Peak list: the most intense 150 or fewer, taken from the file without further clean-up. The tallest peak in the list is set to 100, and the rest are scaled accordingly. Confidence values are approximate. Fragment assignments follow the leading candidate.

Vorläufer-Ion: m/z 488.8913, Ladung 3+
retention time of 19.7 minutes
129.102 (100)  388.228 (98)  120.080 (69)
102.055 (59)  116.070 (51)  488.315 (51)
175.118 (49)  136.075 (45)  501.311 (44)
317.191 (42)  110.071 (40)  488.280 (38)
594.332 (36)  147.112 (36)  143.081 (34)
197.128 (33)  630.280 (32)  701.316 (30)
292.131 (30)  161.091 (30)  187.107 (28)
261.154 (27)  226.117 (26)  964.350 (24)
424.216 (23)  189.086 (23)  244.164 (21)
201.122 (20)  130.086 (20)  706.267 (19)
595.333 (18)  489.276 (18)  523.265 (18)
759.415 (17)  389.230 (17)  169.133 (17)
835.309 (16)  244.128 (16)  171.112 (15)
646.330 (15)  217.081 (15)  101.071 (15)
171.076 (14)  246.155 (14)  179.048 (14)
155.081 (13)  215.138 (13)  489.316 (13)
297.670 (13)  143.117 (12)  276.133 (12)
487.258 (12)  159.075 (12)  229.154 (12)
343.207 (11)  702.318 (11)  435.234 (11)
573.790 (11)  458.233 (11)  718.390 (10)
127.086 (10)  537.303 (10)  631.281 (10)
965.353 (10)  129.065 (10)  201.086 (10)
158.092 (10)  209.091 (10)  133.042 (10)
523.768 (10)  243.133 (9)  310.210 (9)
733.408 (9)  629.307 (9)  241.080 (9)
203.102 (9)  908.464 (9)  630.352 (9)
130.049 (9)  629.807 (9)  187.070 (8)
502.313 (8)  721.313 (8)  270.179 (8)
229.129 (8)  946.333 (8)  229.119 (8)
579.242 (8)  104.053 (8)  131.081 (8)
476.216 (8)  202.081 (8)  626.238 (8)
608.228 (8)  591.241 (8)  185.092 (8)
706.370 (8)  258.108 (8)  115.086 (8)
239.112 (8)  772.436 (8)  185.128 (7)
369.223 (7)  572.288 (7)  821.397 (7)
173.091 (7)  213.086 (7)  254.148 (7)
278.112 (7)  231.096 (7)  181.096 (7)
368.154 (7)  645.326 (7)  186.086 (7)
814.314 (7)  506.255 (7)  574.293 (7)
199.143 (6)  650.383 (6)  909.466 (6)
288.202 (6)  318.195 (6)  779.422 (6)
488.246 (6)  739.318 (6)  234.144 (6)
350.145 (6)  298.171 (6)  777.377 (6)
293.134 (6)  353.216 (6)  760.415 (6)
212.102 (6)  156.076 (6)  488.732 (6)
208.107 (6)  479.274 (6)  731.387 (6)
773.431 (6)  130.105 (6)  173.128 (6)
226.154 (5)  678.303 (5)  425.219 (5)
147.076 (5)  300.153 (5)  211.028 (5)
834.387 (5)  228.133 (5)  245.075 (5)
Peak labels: 175.118 is y1 +R, 246.155 is y2 +A, 317.191 is y3 +A, 388.228 is y4 +A, 501.311 is y5 +L, 630.352 is y6 +E, 181.096 is b3^2+ +KTM, 476.216 is b4 +D, 591.241 is b5 +D, 706.267 is b6 +D, 835.309 is b7 +E, 964.350 is b8 +E, 158.092 is y1-NH3, 229.129 is y2-NH3, 946.333 is b8-H2O, 102.055 is immonium E, 104.053 is immonium M, 318.195 is y3 isotope, 389.230 is y4 isotope, 502.313 is y5 isotope, 965.353 is b8 isotope
Match: KTMDDDEELAAAR
Est. probability: 99%
Competing matches: nothing close
Elemental formula: C58H97N17O25S; Theoretical neutral mass: 1463.6562 Da; Protein match: Uncharacterized protein LOC116287130 isoform X1 (LOC116287130, A0A6P8HAV6); Measured neutral mass: 1463.652 Da; Order taken from the database: K1-M3

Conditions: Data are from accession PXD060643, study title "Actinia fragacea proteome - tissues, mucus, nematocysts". The sample is from Actinia fragacea. enzyme=trypsin. The mass spectrometer used was Q Exactive HF, with HCD as the fragmentation method.